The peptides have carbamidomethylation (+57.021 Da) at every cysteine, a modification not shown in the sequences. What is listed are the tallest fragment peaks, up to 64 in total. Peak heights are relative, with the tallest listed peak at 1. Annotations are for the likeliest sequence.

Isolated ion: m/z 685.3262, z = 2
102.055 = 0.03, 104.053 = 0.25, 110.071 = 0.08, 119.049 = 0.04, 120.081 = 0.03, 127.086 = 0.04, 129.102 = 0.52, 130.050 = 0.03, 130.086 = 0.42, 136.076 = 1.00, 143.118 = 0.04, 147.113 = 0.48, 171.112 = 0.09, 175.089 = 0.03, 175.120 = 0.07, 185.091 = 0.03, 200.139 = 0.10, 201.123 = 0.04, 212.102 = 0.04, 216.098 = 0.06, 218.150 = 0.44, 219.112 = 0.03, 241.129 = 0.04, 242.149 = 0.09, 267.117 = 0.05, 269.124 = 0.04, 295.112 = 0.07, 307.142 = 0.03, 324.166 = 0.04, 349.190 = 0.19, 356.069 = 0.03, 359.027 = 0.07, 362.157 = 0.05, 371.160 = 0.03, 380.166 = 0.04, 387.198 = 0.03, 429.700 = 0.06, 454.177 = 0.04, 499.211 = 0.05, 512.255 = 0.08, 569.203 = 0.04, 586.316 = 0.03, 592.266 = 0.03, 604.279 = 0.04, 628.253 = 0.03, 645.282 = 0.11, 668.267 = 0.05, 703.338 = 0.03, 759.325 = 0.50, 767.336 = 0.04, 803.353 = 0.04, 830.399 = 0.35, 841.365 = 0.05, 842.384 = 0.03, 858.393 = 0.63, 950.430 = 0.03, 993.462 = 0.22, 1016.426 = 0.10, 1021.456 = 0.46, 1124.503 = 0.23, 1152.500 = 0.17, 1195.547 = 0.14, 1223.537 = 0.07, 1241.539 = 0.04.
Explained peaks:
imm(Y) 136.076
b7 858.393
y1-H2O 129.102
b6 759.325
y1 147.113
b8 1021.456
y2 218.150
y1-NH3 130.086
a7 830.399
imm(M) 104.053
a9 1124.503
a8 993.462
y3 349.190
b9 1152.500
b5 645.282
y2-H2O 200.139
y4 512.255
b10 1223.537
internal-YM 295.112
b7++ 429.700
b7-NH3 841.365
internal-YM-CO 267.117
b4-NH3 499.211
b6++ 380.166
y2-NH3 201.123
b3 387.198
a1 102.055
b1 130.050
b5-NH3 628.253
b6-H2O++ 371.160
Top hit: [Acetyl]-STREENVYMAK
Match confidence: near certain
Could also be: none in contention
Molecular formula: C57H92N16O21S | Calculated mass: 1368.6344 Da | Mass error: +2.5 ppm | Share of listed intensity explained: 80% | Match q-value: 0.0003 | Precursor neutral mass: 1368.638 Da

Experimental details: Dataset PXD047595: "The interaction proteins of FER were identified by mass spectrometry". Species: Arabidopsis thaliana. Recorded for this sample: genotype: FER-GFP transgenic; treatment: FER-GFP pull-down. Proteins were digested with trypsin. Instrument = Q Exactive Plus; fragmentation = HCD.